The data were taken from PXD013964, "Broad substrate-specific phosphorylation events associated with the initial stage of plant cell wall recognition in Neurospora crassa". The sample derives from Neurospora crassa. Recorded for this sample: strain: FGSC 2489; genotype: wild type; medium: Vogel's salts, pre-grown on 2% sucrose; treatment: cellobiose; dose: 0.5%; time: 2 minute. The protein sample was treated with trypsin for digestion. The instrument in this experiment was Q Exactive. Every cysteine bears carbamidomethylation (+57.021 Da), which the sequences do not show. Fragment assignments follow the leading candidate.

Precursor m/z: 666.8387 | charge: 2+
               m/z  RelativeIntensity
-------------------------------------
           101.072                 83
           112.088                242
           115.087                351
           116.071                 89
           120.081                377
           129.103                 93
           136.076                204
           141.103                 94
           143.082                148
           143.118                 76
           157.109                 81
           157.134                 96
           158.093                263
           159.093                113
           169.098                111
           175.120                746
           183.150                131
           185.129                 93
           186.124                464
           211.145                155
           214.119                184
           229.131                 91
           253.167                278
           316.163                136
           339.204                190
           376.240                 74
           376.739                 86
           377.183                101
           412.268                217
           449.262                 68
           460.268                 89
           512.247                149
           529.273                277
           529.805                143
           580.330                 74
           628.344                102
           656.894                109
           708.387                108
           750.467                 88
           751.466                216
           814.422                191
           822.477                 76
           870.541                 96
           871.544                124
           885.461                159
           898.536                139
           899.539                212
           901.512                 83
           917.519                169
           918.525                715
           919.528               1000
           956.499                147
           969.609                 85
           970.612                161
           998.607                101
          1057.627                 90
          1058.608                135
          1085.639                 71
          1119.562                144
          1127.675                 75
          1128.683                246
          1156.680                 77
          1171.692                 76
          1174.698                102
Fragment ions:
imm Q	101.072
imm R-NH3	112.088
imm Y	136.076
y1-H2O	157.109
y1-NH3	158.093
imm W	159.093
y1	175.120
a2	186.124
b2	214.119
b3	377.183
y4-NH3	512.247
y4	529.273
y5	628.344
y6	814.422
y7	885.461
y8	956.499
y9	1119.562
Assignment: NVYAAWVPQER (99%)
Elemental formula: C61H89N17O17
Calculated monoisotopic mass: 1331.6622 Da
Intensity explained: 32%
Bonds covered: 7 of 10
Protein: UDP-glucose 6-dehydrogenase (NCU08228, Q7S3L5)
Taxon: Neurospora crassa
Precursor neutral mass: 1331.663 Da
Order not fixed by the main ion series: N1-V2, P8-E10